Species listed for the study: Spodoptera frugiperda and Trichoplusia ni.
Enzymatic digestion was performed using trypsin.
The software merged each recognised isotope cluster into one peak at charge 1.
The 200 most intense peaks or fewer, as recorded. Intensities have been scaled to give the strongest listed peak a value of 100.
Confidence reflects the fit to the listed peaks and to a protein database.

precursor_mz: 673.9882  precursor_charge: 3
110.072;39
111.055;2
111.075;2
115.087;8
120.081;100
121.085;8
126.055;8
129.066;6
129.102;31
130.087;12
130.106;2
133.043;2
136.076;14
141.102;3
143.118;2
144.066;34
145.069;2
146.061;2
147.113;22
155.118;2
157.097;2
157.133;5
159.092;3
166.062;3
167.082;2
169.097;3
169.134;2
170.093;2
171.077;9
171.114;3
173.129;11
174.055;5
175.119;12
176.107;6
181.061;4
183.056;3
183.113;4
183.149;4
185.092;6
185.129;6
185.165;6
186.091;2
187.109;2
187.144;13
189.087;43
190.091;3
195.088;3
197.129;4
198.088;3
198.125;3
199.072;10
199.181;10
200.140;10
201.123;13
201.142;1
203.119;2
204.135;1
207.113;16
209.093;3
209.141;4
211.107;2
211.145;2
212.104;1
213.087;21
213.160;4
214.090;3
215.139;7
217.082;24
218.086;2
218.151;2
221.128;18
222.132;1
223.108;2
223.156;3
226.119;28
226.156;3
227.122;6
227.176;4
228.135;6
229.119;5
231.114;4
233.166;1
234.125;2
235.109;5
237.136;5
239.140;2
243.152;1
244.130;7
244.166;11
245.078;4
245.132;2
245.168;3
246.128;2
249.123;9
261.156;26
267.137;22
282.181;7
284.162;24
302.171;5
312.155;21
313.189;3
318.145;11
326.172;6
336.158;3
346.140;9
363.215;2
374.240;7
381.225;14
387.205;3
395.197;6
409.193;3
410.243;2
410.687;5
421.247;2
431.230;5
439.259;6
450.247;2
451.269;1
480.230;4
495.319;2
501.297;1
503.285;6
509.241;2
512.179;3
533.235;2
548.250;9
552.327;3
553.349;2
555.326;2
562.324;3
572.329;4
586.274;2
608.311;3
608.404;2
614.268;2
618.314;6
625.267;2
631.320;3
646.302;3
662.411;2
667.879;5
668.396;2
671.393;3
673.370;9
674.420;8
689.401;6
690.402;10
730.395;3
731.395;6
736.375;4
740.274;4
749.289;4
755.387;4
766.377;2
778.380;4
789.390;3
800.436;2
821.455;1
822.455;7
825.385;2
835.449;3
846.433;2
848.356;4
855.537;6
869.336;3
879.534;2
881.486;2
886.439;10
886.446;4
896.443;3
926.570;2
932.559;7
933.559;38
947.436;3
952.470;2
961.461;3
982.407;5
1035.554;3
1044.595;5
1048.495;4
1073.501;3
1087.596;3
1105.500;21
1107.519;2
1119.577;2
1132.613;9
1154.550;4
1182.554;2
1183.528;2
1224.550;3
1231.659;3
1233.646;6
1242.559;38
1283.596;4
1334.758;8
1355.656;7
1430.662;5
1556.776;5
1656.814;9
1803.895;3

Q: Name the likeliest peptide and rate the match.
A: DTFTSLIHGSDDIDEINK
Assignment confidence: 0.99

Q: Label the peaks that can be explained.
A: y1 147.113; y2 261.156; y3 374.240; y4 503.285; y5 618.314; y6 731.395; y7 846.433; y8 961.461; y9 1048.495; y10 1105.500; y11 1242.559; y12 1355.656; y14 2+ 778.380; y15 1656.814; y16 1803.895; b2 217.082; y1-H2O 129.102; y1-NH3 130.087; y2-NH3 244.130; y11-H2O 1224.550; b2-H2O 199.072; b3-H2O 346.140; a2 189.087; a3 336.158; int. TSL-H2O 284.162; int. TSL 302.171; int. SLIH 451.269; immonium H 110.072; immonium F 120.081; immonium H 13C 111.075; immonium F 13C 121.085; y1-H2O 13C 130.106; a2 13C 190.091; b2 13C 218.086; y2-NH3 13C 245.132

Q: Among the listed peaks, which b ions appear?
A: b2.

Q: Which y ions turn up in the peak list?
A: y1, y2, y3, y4, y5, y6, y7, y8, y9, y10, y11, y12, y14, y15 and y16.

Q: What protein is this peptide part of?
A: Uncharacterized protein LOC126910757 (LOC126910757, A0A9R0EUQ6, Spodoptera frugiperda), residues 137 to 154.